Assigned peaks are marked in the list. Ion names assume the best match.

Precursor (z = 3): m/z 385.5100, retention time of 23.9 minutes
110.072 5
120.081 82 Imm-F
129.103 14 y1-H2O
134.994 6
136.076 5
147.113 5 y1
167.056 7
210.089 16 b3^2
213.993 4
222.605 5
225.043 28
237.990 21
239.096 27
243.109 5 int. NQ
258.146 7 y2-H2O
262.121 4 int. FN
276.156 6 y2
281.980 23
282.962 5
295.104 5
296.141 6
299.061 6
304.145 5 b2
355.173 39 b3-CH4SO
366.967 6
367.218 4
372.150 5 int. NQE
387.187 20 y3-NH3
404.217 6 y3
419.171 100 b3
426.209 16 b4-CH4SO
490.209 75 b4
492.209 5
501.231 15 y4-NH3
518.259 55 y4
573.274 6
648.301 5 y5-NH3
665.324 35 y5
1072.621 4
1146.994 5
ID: RM[Oxidation]DAFNQEK
How sure: highly likely
Modified residues: oxidation on M2
Precursor mass error: -9.0 ppm
Explained intensity: 74%
From protein: Bridging integrator 3 (BIN3, Q9NQY0)

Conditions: Taxon: Homo sapiens. Enzymatic digestion was performed using trypsin. Acquired with HCD fragmentation.